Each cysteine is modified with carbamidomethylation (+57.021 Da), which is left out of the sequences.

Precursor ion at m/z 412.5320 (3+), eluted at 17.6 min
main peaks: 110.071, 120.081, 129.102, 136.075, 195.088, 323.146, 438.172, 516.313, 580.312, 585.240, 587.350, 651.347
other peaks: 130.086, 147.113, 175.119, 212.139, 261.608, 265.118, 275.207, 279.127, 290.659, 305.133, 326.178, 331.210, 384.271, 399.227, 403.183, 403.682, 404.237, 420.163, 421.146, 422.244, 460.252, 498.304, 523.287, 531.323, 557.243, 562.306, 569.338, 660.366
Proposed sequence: HGQDFAGTM[+15.9949]KK (confident, 99%)
Modified residues: oxidation on M9
Chemical formula: C52H82N16O17S
Calculated monoisotopic mass: 1234.5765 Da
Share of listed intensity explained: 82%
Bonds covered: 9 of 10
Order not shown by the fragments: H1-G2
Ion assignments: imm. H = 110.071 | imm. F = 120.081 | y1-H2O = 129.102 | y1-NH3 = 130.086 | y1 = 147.113 | b2 = 195.088 | y2 = 275.207 | y5(2+) = 290.659 | b3-H2O = 305.133 | b3 = 323.146 | y6(2+) = 326.178 | b4-H2O = 420.163 | b4-NH3 = 421.146 | y3 = 422.244 | b4 = 438.172 | y5-CH4SO = 516.313 | y4 = 523.287 | a5 = 557.243 | y5-H2O = 562.306 | y5 = 580.312 | b5 = 585.240 | y6-CH4SO = 587.350 | y6 = 651.347

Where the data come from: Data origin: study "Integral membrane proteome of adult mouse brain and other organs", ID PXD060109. The sample material stems from Mus musculus. The sample: genotype: wild type; material: spleen; extract: integral membrane fraction (carbonate-extracted); time: adult. Peptides were produced with trypsin as the protease.